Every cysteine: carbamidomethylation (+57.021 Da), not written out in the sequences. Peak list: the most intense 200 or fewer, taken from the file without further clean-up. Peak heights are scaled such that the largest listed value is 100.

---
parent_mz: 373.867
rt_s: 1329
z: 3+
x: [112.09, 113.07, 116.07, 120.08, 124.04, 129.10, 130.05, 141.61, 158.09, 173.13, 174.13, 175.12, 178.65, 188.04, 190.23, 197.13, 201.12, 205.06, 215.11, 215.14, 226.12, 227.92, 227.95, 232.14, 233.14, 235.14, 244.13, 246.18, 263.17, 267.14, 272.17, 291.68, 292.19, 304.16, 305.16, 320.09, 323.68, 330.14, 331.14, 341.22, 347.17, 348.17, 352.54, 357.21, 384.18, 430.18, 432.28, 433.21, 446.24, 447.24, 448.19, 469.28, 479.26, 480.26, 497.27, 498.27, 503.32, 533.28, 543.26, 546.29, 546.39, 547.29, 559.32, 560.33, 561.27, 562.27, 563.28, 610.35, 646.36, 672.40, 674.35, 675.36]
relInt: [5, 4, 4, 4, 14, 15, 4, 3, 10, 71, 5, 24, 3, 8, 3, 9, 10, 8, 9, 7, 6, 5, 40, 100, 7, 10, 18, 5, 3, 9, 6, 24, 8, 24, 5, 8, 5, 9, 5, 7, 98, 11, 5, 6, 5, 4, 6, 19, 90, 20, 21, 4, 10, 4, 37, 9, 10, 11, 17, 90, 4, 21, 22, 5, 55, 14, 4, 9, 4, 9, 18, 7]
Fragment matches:
175.12	y1 +R
232.14	y2 +G
347.17	y3 +D
446.24	y4 +V
559.32	y5 +I
672.40	y6 +L
205.06	b2 +GM[+15.9949]
320.09	b3 +D
448.19	b4 +K
561.27	b5 +L
674.35	b6 +I
158.09	y1-NH3
215.11	y2-NH3
330.14	y3-NH3
384.18	b4-CH4SO
430.18	b4-H2O
497.27	b5-CH4SO
543.26	b5-H2O
610.35	b6-CH4SO
533.28	a5
646.36	a6
352.54	precursor-CH4SO+++
244.13	internal-DK
357.21	internal-DKL
112.09	imm(R-NH3)
233.14	y2 M+1
348.17	y3 M+1
447.24	y4 M+1
498.27	b5-CH4SO M+1
562.27	b5 M+1
563.28	b5 M+2
675.36	b6 M+1
Candidate peptides:
  GM[+15.9949]DKLIVDGR: very strong
Modifications: oxidation on M2
Chemical formula: C46H82N14O16S
Intensity explained: 57%
Organism: Mus musculus
Observed mass: 1118.579 Da
Order not shown by the fragments: G1-M2

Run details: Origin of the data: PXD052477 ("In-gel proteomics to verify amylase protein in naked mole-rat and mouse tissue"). Species listed for the study: Mus musculus and Heterocephalus glaber. Recorded for this sample: extract: in-gel tryptic digest. enzyme=trypsin. MS/MS on Orbitrap Exploris 480, fragmentation by HCD.